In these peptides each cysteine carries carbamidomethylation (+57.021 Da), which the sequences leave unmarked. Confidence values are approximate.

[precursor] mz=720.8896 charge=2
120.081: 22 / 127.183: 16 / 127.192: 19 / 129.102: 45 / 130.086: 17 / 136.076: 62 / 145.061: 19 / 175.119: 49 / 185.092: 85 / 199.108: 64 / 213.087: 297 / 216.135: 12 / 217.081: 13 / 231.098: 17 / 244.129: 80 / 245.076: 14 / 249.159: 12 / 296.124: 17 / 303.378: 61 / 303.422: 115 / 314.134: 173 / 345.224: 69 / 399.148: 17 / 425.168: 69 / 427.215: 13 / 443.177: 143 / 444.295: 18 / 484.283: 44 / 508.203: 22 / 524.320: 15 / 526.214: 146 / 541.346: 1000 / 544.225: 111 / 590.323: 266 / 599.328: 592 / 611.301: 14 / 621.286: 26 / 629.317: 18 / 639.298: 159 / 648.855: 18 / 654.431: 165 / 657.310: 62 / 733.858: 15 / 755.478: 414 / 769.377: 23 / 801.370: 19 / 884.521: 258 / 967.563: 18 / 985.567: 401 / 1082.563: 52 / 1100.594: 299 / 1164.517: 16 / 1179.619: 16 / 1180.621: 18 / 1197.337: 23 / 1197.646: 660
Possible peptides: no peptide assigned
Precursor neutral mass: 1439.765 Da

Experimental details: Digestion of the proteins employed trypsin. The fragments were produced by HCD.